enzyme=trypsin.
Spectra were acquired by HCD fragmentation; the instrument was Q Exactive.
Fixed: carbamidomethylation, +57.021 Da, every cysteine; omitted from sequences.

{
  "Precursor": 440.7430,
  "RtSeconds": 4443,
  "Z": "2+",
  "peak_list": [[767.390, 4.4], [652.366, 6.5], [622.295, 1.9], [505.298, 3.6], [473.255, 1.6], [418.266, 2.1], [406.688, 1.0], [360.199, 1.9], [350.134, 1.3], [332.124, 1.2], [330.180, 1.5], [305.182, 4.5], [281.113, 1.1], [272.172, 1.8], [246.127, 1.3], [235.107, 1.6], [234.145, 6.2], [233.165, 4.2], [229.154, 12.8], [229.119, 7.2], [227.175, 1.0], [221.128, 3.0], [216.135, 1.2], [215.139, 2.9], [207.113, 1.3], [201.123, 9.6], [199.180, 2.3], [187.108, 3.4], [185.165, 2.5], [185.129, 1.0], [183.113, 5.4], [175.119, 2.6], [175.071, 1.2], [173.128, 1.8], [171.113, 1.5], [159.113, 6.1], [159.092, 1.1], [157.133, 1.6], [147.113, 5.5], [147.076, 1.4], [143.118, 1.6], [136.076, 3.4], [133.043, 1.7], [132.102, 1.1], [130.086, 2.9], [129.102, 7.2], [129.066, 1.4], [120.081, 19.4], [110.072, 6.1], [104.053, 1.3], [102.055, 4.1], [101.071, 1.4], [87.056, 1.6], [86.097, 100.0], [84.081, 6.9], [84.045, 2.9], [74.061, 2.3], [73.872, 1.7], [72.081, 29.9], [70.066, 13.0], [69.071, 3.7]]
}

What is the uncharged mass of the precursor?
879.471 Da, calculated as (m/z − 1.00728) × 2.

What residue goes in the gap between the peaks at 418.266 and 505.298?
The spacing of 87.032 matches serine (S), whose residue mass is 87.032.

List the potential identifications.
IDFSLASK
Match confidence: 0.99

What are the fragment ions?
imm(K-17) at 84.081, imm(L/I) at 86.097, imm(F) at 120.081, y1-18 at 129.102, y1-17 at 130.086, y1 at 147.113, LA-28 internal at 157.133, LA internal at 185.129, a2 at 201.123, FS-28 internal at 207.113, y2-18 at 216.135, b2 at 229.119, y2 at 234.145, FS internal at 235.107, y3 at 305.182, DFS-18 internal at 332.124, DFS internal at 350.134, y4 at 418.266, y5 at 505.298, y6 at 652.366, y7 at 767.390